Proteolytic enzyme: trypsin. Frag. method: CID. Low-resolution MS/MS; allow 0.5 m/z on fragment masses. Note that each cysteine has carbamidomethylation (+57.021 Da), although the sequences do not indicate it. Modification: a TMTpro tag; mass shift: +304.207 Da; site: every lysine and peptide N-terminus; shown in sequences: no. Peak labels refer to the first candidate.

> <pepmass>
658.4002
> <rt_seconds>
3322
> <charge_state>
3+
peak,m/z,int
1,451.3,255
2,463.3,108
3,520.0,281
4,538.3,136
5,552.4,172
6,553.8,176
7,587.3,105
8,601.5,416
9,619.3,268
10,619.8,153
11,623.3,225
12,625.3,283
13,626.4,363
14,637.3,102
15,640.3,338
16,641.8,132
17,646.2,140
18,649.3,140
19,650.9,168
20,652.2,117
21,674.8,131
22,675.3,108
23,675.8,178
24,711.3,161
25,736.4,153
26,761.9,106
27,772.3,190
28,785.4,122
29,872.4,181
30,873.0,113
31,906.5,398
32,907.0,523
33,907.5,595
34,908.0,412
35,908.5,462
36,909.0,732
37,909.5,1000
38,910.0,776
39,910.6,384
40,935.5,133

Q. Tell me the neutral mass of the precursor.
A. In daltons, 1972.179, from (m/z − 1.00728) × 3.

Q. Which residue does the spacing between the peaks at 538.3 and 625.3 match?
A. The gap is 87.0, which matches serine (S), residue mass 87.0.

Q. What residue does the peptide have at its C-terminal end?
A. K, lysine.

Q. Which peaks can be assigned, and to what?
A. 451.3 = y1 +K, 538.3 = y2 +S, 625.3 = y3 +S, 772.3 = y4 +F, 935.5 = y5 +Y, 619.3 = y8(2+) +TSL, 463.3 = b3(2+) +KTS, 520.0 = b4(2+) +L, 601.5 = b5(2+) +Y, 674.8 = b6(2+) +F, 761.9 = b8(2+) +SS

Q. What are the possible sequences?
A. KTSLYFSSK
Conf.: 0.99

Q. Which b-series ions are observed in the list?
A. b3, b4, b5, b6 and b8.

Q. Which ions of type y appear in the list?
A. y1, y2, y3, y4, y5 and y8.

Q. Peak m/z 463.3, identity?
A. m/z 463.3 is assigned as b3(2+), that is, the first 3 residues (KTS), charge 2+.

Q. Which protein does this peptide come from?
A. Methyl-CpG-binding domain protein 4 (MBD4, O95243), residues 413 to 421.